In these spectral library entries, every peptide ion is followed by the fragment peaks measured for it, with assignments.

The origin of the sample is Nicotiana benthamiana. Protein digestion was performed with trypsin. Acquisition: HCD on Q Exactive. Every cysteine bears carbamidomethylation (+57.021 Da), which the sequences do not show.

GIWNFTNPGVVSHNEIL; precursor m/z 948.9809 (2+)
(159.092,63) W immonium
(173.091,12)
(175.118,17)
(200.139,10)
(228.134,15)
(284.102,9)
(301.129,24)
(323.182,19)
(339.167,15)
(341.217,9)
(351.176,12)
(357.185,10)
(360.154,8)
(394.218,13)
(422.212,11)
(448.195,9) int(WNF)
(452.251,10)
(471.234,9) b4
(485.281,9)
(581.275,14)
(586.332,44)
(618.300,14) b5
(622.367,9)
(625.329,15) y5
(632.341,11)
(650.360,18)
(680.341,9)
(702.328,10) b6-17
(707.382,9)
(712.364,22) y6
(714.390,22)
(715.382,12)
(763.448,14)
(764.413,26)
(811.434,17) y7
(813.457,15)
(820.401,15)
(833.415,12)
(835.479,30)
(863.473,100)
(877.484,28)
(878.504,14)
(930.549,8)
(931.534,11)
(933.475,20)
(934.474,25)
(940.479,9) p-17^2+
(967.516,8) y9
(968.505,8)
(1047.543,13) y10-17
(1064.573,87) y10
(1111.612,10)
(1112.616,12)
(1148.566,13)
(1178.611,21) y11
(1198.644,24)
(1199.633,26)
(1200.620,15)
(1279.658,31) y12
(1327.686,20)
(1328.693,25)
(1426.745,19) y13
(1540.797,14) y14
(1541.771,9)
How sure: very strong, 99%

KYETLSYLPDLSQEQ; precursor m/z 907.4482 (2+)
(175.119,12)
(200.139,53)
(204.134,8)
(213.087,21) int(PD)
(216.098,16) int(SQ)
(228.134,50)
(235.119,29)
(240.097,12)
(241.081,24)
(258.108,59) y2-18
(260.106,10)
(276.118,22) y2
(326.170,22) int(LPD)
(341.218,13)
(345.140,12) int(SQE)
(386.166,17) y3-18
(395.191,11)
(404.177,10) y3
(413.202,13) int(PDLS)
(485.281,28)
(491.209,12) y4
(523.249,12)
(541.260,15) int(PDLSQ)
(586.332,30)
(617.333,10) b5-18
(635.342,18) b5
(642.313,7)
(660.357,8)
(670.301,29) int(PDLSQE)
(689.365,16)
(714.390,12)
(722.373,12) b6
(776.403,15)
(794.379,8)
(794.716,7)
(798.358,13) y7-18
(799.353,13) y7-17
(816.371,88) y7
(823.447,10)
(867.422,13) b7-18
(873.474,8)
(885.435,35) b7
(918.481,8)
(929.452,20) y8
(970.519,18) a8
(980.507,23) b8-18
(990.033,15)
(998.518,100) b8
(1024.478,8)
(1159.068,10)
(1190.569,7)
(1198.653,9)
(1210.592,24) b10
(1221.588,8)
(1222.585,8)
(1323.675,21) b11
(1327.693,14)
(1392.701,8) b12-18
(1410.693,10) b12
(1411.726,8)
(1426.775,9)
(1427.766,10)
(1538.766,8) b13
(1539.816,12)
How sure: very strong, 99%